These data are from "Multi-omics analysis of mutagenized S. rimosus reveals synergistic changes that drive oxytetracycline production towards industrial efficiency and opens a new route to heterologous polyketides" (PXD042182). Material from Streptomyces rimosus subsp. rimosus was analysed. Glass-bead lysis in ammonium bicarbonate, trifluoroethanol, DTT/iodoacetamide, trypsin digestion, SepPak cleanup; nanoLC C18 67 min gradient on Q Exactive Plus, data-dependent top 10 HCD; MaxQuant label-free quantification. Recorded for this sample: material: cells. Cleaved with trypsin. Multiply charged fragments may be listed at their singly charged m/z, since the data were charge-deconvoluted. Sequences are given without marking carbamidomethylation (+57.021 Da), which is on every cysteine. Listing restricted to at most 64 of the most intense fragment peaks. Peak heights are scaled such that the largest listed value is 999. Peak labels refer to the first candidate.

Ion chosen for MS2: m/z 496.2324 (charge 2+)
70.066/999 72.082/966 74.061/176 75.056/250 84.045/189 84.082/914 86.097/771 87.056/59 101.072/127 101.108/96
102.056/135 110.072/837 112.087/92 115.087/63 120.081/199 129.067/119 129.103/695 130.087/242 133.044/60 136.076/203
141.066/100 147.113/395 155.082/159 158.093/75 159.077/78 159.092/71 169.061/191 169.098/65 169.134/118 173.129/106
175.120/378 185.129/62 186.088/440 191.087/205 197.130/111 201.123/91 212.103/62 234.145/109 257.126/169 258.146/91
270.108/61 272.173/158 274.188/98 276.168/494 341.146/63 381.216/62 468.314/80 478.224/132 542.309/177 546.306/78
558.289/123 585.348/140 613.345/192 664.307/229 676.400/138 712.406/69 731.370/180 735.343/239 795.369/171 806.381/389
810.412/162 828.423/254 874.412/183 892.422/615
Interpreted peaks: 74.061 [immonium T], 84.045 [immonium Q-NH3], 101.072 [immonium Q], 112.087 [immonium R-NH3], 158.093 [a2], 159.092 [immonium W], 169.061 [b2-NH3], 175.120 [y1], 186.088 [b2], 257.126 [b3], 276.168 [y2], 478.224 [y4], 664.307 [y5], 735.343 [y6], 806.381 [y7]
Interpretation: GQAAWSDTR [0.99]
Mass error: -1.7 ppm
Explained intensity: 23%
Backbone bonds with an ion: 6 of 8
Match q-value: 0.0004
Species: Streptomyces rimosus
Measured neutral mass: 990.450 Da